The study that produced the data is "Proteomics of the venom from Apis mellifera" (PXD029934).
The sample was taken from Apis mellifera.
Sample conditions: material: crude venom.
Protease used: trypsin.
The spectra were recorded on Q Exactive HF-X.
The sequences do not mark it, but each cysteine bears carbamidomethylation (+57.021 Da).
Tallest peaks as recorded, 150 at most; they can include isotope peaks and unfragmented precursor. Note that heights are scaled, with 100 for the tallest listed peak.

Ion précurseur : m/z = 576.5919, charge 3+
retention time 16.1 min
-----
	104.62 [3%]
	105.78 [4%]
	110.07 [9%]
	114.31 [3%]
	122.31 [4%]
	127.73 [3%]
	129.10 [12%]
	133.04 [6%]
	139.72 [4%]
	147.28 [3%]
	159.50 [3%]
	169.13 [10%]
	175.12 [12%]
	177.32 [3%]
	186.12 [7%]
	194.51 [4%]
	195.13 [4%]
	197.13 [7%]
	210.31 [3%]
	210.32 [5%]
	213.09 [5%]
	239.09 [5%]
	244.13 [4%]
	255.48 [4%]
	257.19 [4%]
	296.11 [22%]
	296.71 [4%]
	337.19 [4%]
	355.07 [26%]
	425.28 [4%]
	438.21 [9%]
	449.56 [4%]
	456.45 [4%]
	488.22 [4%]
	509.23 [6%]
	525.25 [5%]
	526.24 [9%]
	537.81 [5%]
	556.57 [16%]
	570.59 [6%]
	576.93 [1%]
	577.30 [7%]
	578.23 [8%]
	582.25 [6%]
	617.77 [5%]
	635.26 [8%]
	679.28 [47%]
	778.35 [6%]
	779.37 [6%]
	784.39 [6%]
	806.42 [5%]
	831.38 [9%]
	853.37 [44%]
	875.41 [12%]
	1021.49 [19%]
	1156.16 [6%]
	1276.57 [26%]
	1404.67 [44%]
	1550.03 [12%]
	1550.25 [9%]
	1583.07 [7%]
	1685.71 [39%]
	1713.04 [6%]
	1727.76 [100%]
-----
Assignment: CYKLEHPVTGCGER with a sodium ion in place of a proton (+21.982 Da) (unlocalised) (90%)
Labelled peaks: H immonium = 110.07 | a1 = 133.04 | y1 = 175.12 | a2 = 296.11 | y8++ = 438.21 | b8++ = 525.25 | prec-H2O+++ = 570.59 | y5 = 578.23 | y10++ = 582.25 | y6 = 679.28 | y7 = 778.35 | b6 = 853.37 | y8 = 875.41 | y11 = 1276.57 | y12 = 1404.67 | prec = 1727.76